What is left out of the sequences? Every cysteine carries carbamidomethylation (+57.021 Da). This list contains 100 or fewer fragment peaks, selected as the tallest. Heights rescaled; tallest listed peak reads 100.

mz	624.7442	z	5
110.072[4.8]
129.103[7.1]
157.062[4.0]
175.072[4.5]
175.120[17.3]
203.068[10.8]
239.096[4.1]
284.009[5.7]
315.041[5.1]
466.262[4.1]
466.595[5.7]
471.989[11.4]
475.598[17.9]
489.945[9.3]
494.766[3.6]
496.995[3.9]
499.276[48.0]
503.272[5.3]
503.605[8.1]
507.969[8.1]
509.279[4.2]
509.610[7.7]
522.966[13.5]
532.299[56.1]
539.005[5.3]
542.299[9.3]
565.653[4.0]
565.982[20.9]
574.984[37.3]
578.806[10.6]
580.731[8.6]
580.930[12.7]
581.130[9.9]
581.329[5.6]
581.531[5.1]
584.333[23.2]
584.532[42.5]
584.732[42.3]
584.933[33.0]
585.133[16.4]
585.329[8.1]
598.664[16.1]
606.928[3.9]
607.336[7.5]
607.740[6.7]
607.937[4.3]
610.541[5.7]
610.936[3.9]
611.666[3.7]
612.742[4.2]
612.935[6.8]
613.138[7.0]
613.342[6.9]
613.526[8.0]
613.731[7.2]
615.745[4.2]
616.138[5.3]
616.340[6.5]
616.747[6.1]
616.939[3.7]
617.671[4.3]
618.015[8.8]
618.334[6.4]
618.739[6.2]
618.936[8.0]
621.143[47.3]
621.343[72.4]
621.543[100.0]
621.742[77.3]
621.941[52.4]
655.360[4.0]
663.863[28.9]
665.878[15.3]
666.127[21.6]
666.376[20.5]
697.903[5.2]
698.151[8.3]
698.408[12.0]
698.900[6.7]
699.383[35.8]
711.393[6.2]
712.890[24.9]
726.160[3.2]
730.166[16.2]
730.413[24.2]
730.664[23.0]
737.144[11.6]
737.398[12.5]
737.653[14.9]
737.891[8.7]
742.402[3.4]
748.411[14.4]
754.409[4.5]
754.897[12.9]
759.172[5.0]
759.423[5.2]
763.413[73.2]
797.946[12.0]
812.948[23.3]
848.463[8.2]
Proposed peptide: SDEKPRFKSIVHAVQAGIFVERMYRR
Probability correct: 90%
Other possibilities: n/a
Theoretical neutral mass: 3118.6611 Da | Explained intensity: 67% | Bonds covered: 12 of 25 | From protein: Dual specificity calcium/calmodulin-dependent 3',5'-cyclic nucleotide phosphodiesterase 1C (PDE1C, Q14123) | Position in protein: 121-146 | Organism: Homo sapiens
Peaks accounted for: y1 at 175.12, y8 2+ at 578.81, y10 2+ at 663.86, y11 2+ at 699.38, y11 3+ at 466.60, y12 2+ at 763.41, y12 3+ at 509.28, y13 2+ at 812.95, y13 3+ at 542.30, y14 2+ at 848.46, y14 3+ at 565.98, y15 3+ at 611.67, y18 3+ at 711.39, y24 5+ at 584.33, y25 5+ at 607.34, b2 at 203.07, b8 2+ at 494.77, b12 2+ at 712.89, b12 3+ at 475.60, b13 2+ at 748.41, b13 3+ at 499.28, b14 2+ at 797.95, b14 3+ at 532.30, b15 3+ at 574.98, b16 3+ at 598.66, b17 3+ at 617.67, b18 3+ at 655.36, y12-H2O 2+ at 754.41, y12-NH3 2+ at 754.90, a2 at 175.07, parent-H2O 5+ at 621.14, parent-NH3 5+ at 621.34, immonium H at 110.07, y24 5+ isotope at 584.53, y24 5+ 2nd isotope at 584.73, y24 5+ 3rd isotope at 584.93, parent-NH3 5+ isotope at 621.54, parent-NH3 5+ 2nd isotope at 621.74, parent-NH3 5+ 3rd isotope at 621.94

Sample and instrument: The sample was taken from Homo sapiens. enzyme=trypsin. Fragmentation used: HCD.